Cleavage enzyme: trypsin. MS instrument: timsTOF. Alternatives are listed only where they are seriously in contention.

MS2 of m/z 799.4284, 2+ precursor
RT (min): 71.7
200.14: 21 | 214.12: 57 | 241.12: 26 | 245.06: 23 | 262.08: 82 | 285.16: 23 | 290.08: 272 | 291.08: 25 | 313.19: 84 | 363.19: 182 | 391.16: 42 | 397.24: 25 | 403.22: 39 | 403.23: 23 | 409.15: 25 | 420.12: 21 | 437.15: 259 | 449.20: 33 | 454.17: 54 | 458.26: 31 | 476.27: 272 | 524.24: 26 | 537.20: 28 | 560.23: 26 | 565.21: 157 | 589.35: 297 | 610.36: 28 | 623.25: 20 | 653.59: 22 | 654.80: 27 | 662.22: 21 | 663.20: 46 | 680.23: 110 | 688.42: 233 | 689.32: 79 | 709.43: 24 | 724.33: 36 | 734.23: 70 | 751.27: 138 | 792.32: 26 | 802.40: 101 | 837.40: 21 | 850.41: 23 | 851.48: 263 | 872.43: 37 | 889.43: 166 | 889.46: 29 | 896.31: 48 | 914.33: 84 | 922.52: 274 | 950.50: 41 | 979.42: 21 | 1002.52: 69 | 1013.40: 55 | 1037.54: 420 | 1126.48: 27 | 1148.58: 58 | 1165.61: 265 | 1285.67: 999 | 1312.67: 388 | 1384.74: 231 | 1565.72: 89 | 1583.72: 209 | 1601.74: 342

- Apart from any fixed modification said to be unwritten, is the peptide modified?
  The answer is no.

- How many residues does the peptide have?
  The peptide has 15 residues.

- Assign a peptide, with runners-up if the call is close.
    NVVPSVLSINGDLDR (prob. 0.99)

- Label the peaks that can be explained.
  403.23  y(3)
689.32  y(6)
802.40  y(7)
889.43  y(8)
1002.52  y(9)
1285.67  y(12)
1384.74  y(13)
214.12  b(2)
313.19  b(3)
709.43  b(7)
397.24  internal PSVL

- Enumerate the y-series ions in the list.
  y3, y6, y7, y8, y9, y12 and y13.